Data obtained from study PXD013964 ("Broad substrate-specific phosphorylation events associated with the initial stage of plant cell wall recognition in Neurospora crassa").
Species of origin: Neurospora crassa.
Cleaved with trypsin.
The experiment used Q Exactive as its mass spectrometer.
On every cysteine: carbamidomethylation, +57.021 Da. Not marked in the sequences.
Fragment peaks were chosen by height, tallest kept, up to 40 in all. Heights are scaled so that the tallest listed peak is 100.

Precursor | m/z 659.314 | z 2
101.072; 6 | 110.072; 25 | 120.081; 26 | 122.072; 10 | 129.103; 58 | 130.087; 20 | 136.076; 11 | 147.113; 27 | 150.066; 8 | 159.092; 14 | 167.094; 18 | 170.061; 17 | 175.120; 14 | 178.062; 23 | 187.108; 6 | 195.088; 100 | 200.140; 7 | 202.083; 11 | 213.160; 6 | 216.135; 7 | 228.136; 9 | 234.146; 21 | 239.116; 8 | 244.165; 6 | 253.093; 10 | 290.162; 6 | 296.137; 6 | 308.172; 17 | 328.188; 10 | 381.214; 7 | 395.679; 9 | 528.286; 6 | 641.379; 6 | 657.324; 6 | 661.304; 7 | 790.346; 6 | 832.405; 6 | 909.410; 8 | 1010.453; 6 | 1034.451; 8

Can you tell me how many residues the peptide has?
It has 11 residues.

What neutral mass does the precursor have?
Using (m/z − 1.00728) × 2, the mass is 1316.613 Da.

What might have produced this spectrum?
GHLTHDEFFSK
Est. probability: 99%

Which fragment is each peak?
110.072 (imm(H)) | 120.081 (imm(F)) | 129.103 (y(1)-H2O) | 130.087 (y(1)-NH3) | 147.113 (y(1)) | 167.094 (a(2)) | 195.088 (b(2)) | 216.135 (y(2)-H2O) | 234.146 (y(2)) | 239.116 (internal TH) | 253.093 (internal HD) | 290.162 (b(3)-H2O) | 308.172 (b(3)) | 381.214 (y(3)) | 395.679 (b(7)++) | 528.286 (y(4)) | 657.324 (y(5)) | 661.304 (b(6)) | 790.346 (b(7)) | 909.410 (y(7)) | 1010.453 (y(8))

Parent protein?
Signal recognition particle subunit SRP14 (NCU02405, Q7S479), residues 2 to 12.

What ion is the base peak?
Peak at m/z 195.088, assigned b(2): the first 2 residues (GH), charge 1+.